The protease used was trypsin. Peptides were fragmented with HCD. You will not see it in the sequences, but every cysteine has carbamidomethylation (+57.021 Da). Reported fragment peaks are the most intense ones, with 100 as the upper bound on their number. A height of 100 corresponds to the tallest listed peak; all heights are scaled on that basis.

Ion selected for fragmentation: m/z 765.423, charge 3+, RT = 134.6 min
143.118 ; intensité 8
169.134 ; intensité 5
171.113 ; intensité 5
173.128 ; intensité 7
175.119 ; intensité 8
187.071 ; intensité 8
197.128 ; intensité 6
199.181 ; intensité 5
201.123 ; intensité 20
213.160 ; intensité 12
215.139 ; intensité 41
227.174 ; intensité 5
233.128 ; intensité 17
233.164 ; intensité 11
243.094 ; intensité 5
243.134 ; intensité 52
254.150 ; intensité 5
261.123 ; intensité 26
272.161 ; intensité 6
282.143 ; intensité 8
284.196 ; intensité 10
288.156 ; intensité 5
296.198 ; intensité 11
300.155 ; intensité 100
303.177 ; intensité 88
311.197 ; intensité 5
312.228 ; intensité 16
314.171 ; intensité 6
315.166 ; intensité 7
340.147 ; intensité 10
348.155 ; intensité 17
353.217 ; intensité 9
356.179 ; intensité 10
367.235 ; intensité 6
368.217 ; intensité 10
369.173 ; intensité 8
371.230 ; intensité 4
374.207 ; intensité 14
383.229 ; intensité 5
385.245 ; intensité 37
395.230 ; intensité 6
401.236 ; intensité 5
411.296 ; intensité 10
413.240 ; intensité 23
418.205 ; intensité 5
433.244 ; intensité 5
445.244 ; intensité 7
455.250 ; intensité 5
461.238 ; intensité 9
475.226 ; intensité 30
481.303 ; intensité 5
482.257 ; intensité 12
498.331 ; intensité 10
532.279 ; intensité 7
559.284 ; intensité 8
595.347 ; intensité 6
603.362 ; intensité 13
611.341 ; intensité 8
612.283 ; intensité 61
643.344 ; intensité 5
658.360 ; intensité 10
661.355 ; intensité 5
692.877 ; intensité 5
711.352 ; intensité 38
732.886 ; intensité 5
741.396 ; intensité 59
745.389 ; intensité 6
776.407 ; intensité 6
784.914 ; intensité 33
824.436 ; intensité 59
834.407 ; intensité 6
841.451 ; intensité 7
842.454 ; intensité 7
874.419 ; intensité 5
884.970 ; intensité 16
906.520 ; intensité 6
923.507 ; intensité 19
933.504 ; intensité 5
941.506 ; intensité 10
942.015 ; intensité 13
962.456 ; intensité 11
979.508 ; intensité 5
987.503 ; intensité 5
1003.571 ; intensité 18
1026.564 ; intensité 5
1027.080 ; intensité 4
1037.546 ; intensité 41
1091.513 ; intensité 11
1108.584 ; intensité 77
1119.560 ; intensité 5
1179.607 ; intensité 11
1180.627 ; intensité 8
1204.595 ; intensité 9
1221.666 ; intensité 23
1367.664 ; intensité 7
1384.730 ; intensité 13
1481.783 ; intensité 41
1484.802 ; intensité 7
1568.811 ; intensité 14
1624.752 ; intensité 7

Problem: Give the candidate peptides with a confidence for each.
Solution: LEGLLSLSPYIANVLVHGDQR (confidence 99%)

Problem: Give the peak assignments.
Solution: 143.118 [GL-CO internal], 171.113 [GL internal], 173.128 [LS-CO internal], 175.119 [y1], 187.071 [EG internal], 199.181 [LL-CO internal], 201.123 [LS internal], 213.160 [VL internal], 215.139 [a2], 227.174 [LL internal], 233.128 [PY-CO internal], 243.134 [b2], 261.123 [PY internal], 272.161 [a3], 282.143 [b3-H2O], 284.196 [GLL internal], 288.156 [SLS internal], 300.155 [b3], 303.177 [y2], 312.228 [VLV internal], 348.155 [SPY internal], 356.179 [y6^2], 371.230 [GLLS internal], 374.207 [PYI internal], 385.245 [a4], 395.230 [b4-H2O], 401.236 [LSLS internal], 413.240 [b4], 418.205 [y3], 445.244 [PYIA internal], 461.238 [LSPY internal], 475.226 [y4], 559.284 [PYIAN internal], 595.347 [b6-H2O], 611.341 [y11^2], 612.283 [y5], 658.360 [PYIANV internal], 711.352 [y6], 732.886 [y13-NH3^2], 741.396 [y13^2], 784.914 [y14^2], 824.436 [y7], 841.451 [y15^2], 884.970 [y16^2], 923.507 [y8], 941.506 [y17^2], 942.015 [y17^2 13C], 1026.564 [y19^2], 1037.546 [y9], 1108.584 [y10], 1221.666 [y11], 1384.730 [y12], 1481.783 [y13], 1568.811 [y14]

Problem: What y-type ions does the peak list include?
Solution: y1, y2, y3, y4, y5, y6, y7, y8, y9, y10, y11, y12, y13, y14, y15, y16, y17 and y19.